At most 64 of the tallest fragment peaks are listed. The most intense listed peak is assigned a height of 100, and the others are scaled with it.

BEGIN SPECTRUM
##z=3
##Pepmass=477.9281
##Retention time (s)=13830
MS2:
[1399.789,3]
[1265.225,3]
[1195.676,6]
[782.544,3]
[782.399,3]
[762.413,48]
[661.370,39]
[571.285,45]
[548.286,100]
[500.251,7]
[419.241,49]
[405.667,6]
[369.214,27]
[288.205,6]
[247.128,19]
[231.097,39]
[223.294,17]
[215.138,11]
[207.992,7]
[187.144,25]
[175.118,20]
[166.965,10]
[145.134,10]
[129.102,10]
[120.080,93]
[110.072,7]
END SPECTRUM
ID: SPLAMAVTLEMLR [near certain, 99%]
Modifications: none
Precursor error: -0.1 ppm
Matched intensity: 62%
From protein: 3-hydroxyisobutyryl-CoA hydrolase (PP_3491, Q88H70)
Position in protein: 281-293
Observed mass: 1430.762 Da
Stretches of unproven order: S1-A4
Ion assignments: 175.118 [y1], 187.144 [int(TL-CO)], 215.138 [int(TL)], 288.205 [y2], 369.214 [b4], 419.241 [y3], 500.251 [b5], 548.286 [y4], 571.285 [b6], 661.370 [y5], 762.413 [y6]

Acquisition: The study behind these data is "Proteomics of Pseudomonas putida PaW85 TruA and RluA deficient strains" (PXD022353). The sample material stems from Pseudomonas putida KT2440. Experimental condition: strain: PaW85 (KT2440 isogenic); material: whole cells; genotype: wild type; medium: M9 glucose + casamino acids; time: mid-log phase. Protease used: trypsin. Analysis was carried out on LTQ Orbitrap XL.